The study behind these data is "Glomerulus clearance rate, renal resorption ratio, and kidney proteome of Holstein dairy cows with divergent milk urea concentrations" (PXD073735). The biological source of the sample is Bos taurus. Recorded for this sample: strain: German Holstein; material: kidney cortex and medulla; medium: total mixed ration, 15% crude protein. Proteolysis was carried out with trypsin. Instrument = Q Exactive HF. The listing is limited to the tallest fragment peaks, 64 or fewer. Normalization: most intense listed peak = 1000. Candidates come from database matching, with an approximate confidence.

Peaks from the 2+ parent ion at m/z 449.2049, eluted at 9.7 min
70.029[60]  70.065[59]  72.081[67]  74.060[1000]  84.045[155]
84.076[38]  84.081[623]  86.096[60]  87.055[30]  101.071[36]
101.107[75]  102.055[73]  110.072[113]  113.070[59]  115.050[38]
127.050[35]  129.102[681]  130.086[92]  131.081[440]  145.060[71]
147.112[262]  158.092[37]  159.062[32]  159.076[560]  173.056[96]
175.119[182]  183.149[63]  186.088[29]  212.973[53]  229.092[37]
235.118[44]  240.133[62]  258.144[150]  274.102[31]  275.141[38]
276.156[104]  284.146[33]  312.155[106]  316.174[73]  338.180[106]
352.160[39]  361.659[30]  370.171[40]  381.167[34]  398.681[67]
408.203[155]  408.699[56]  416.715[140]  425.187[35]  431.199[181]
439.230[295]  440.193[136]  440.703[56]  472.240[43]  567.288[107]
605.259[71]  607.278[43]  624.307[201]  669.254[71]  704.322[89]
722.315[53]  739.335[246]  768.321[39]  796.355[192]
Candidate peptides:
1. TGN[Deamidated]GQTYR, 99%
Modified residues: deamidation on N3 | Calculated mass: 896.3988 Da | Precursor mass error: -4.0 ppm | Cleavages seen: 7 of 7 | Source protein: Plasminogen (PLG, P06868) | Position in protein: 112-119 | Protein's organism: Bos taurus | Measured neutral mass: 896.395 Da
Peak assignments: 175.119 is y1 +R, 338.180 is y2 +Y, 439.230 is y3 +T, 567.288 is y4 +Q, 284.146 is y4 2+, 624.307 is y5 +G, 739.335 is y6 +N[Deamidated], 370.171 is y6 2+, 796.355 is y7 +G, 398.681 is y7 2+, 159.076 is b2 +TG, 274.102 is b3 +N[Deamidated], 158.092 is y1-NH3, 275.141 is y4-H2O 2+, 607.278 is y5-NH3, 722.315 is y6-NH3, 361.659 is y6-NH3 2+, 74.060 is a1, 131.081 is a2, 440.193 is prec-H2O 2+, 145.060 is int. GN[Deamidated]-CO, 173.056 is int. GN[Deamidated], 186.088 is int. GQ, 84.045 is Q-NH3 immonium, 101.071 is Q immonium